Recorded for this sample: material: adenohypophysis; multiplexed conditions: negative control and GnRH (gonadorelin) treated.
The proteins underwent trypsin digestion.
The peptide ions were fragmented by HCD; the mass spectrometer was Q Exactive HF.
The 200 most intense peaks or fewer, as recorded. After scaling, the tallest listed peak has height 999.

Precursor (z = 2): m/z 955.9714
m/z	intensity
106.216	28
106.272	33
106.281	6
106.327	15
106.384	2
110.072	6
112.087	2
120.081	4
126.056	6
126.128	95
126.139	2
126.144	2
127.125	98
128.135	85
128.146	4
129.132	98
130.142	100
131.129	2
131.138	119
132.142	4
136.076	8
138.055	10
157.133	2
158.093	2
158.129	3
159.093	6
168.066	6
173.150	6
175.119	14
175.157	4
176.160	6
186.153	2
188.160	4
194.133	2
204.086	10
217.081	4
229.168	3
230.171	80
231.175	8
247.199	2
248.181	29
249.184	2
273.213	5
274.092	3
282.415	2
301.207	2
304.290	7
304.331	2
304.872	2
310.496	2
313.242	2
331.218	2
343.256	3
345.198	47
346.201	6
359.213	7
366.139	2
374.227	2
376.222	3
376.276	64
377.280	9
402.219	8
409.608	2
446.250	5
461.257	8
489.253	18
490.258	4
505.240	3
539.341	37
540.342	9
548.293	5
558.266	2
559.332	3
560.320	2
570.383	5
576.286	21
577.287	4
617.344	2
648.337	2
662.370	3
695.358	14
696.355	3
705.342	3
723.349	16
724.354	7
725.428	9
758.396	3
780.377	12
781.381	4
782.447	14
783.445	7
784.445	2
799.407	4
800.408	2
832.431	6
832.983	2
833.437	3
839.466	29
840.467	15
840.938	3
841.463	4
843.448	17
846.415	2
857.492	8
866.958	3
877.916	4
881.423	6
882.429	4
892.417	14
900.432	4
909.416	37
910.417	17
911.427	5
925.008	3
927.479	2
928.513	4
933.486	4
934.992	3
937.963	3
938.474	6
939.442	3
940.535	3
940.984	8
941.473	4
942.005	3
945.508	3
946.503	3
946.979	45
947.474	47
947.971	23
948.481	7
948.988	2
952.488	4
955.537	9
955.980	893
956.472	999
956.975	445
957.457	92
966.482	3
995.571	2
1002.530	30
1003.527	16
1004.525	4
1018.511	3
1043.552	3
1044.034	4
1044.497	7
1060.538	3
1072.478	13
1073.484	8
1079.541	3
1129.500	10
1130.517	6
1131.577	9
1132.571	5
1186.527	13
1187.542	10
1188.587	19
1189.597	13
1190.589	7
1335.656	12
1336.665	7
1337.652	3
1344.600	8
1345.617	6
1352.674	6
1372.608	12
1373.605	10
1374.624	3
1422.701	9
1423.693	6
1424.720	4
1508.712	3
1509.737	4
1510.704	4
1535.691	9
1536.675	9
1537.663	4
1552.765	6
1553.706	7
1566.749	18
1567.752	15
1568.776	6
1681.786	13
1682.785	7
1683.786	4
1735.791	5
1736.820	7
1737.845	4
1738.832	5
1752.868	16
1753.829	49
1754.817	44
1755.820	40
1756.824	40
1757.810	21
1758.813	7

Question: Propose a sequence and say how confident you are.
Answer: [TMT6plex]-DGSSFGEYGGWYK[TMT6plex]
Certainty: very high

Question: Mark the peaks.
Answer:
  955.980 p^2
  131.138 reporter ion
  130.142 reporter ion
  127.125 reporter ion
  129.132 reporter ion
  126.128 reporter ion
  128.135 reporter ion
  230.171 whole tag
  376.276 y1
  345.198 b1
  947.474 p-H2O^2 13C
  946.979 p-H2O^2
  909.416 b7
  539.341 y2
  1002.530 y6
  839.466 y5
  947.971 p-H2O^2 13C2
  576.286 b4
  1188.587 y8
  1566.749 y12
  489.253 b3
  910.417 b7 13C
  723.349 b5
  1003.527 y6 13C
  1567.752 y12 13C
  840.467 y5 13C
  782.447 y4
  695.358 a5
  1072.478 b8
  1189.597 y8 13C
  1186.527 b10
  780.377 b6
  1372.608 b11
  1335.656 y9
  1373.605 b11 13C
  1129.500 b9
  377.280 y1 13C
  540.342 y2 13C
  725.428 y3
  1131.577 y7
  1535.691 b12
  1422.701 y10
  461.257 a3
  231.175 whole tag 13C
  136.076 imm. Y
  1073.484 b8 13C
  402.219 b2
  783.445 y4 13C
  724.354 b5 13C
  948.481 p-H2O^2 13C3
  1336.665 y9 13C
  881.423 a7
  159.093 imm. W
  346.201 b1 13C
  1423.693 y10 13C
  911.427 b7 13C2
  548.293 a4
  1132.571 y7 13C
  1509.737 y11
  132.142 reporter ion 13C
  120.081 imm. F
  781.381 b6 13C
  1004.525 y6 13C2
  490.258 b3 13C
  882.429 a7 13C
  577.287 b4 13C
  696.355 a5 13C
  705.342 b5-H2O
  784.445 y4 13C2
  374.227 a2
  558.266 b4-H2O

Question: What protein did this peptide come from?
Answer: Kinesin light chain 1 (Klc1, P37285), residues 442 to 454 (not unique: other genes encoding it, 1).

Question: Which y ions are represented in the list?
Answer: y1, y2, y3, y4, y5, y6, y7, y8, y9, y10, y11 and y12.